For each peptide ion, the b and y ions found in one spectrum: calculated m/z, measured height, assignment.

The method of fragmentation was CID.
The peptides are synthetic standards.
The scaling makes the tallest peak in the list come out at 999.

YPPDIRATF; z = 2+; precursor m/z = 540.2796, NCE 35
```
457.740: 999 "b8 2+"
458.748: 370 "y8 2+"
813.425: 290 "b7"
407.216: 210 "b7 2+"
267.134: 180 "y2"
914.473: 160 "b8"
166.086: 110 "y1"
261.123: 110 "b2"
819.436: 110 "y7"
742.388: 90 "b6"
338.171: 40 "y3"
410.222: 40 "y7 2+"
494.272: 40 "y4"
371.698: 30 "b6 2+"
607.356: 20 "y5"
304.182: 10 "y5 2+"
358.176: 10 "b3"
```

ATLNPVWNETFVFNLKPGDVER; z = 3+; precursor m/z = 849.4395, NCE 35
```
1074.050: 999 "y18 2+"
975.989: 260 "y16 2+"
882.949: 180 "y15 2+"
1131.071: 170 "y19 2+"
1025.505: 70 "b9"
672.331: 50 "y6"
400.219: 40 "b4"
1187.613: 40 "y20 2+"
761.407: 30 "y13 2+"
825.928: 30 "y14 2+"
710.883: 20 "y12 2+"
800.426: 20 "y7"
403.230: 10 "y3"
587.814: 10 "y10 2+"
596.340: 10 "b6"
```

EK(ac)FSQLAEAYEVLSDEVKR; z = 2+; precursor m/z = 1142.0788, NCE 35
```
1508.759: 999 "y13"
1308.679: 909 "y11"
1437.690: 889 "b12"
1237.642: 809 "y10"
846.436: 779 "b7"
1074.579: 619 "y9"
945.536: 569 "y8"
733.384: 480 "y6"
1621.843: 370 "y14"
992.505: 320 "y17 2+"
531.325: 270 "y4"
1046.515: 170 "b9"
1077.557: 160 "y18 2+"
918.971: 140 "y16 2+"
975.478: 140 "b8"
646.352: 120 "y5"
1209.579: 110 "b10"
1550.774: 110 "b13"
1836.934: 110 "y16"
775.398: 100 "b6"
1338.621: 100 "b11"
811.425: 90 "y14 2+"
1984.002: 90 "y17"
1749.902: 70 "y15"
402.282: 60 "y3"
754.883: 60 "y13 2+"
447.224: 50 "b3"
1881.875: 40 "b16"
605.293: 30 "b10 2+"
875.455: 30 "y15 2+"
876.920: 30 "b15 2+"
1752.833: 30 "b15"
1980.944: 30 "b17"
523.761: 20 "b9 2+"
662.314: 20 "b5"
669.814: 20 "b11 2+"
819.406: 20 "b14 2+"
990.975: 20 "b17 2+"
1055.023: 20 "b18 2+"
534.256: 10 "b4"
1637.806: 10 "b14"
```

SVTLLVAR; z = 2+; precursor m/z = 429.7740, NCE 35
```
672.440: 999 "y6"
401.239: 749 "b4"
187.108: 330 "b2"
458.309: 330 "y4"
345.224: 320 "y3"
175.119: 260 "y1"
336.724: 240 "y6 2+"
514.324: 220 "b5"
288.155: 200 "b3"
246.156: 160 "y2"
571.393: 150 "y5"
386.258: 120 "y7 2+"
613.392: 120 "b6"
684.429: 60 "b7"
229.658: 40 "y4 2+"
286.200: 30 "y5 2+"
```

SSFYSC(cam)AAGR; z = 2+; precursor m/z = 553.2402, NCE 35
```
621.277: 999 "y6"
466.208: 939 "y8 2+"
784.341: 829 "y7"
534.245: 679 "y5"
374.215: 310 "y4"
931.361: 290 "b9"
322.140: 230 "b3"
485.203: 230 "b4"
303.178: 210 "y3"
232.140: 180 "y2"
874.340: 150 "b8"
572.235: 130 "b5"
732.266: 100 "b6"
509.724: 90 "y9 2+"
803.303: 80 "b7"
175.071: 70 "b2"
311.142: 50 "y6 2+"
392.674: 50 "y7 2+"
```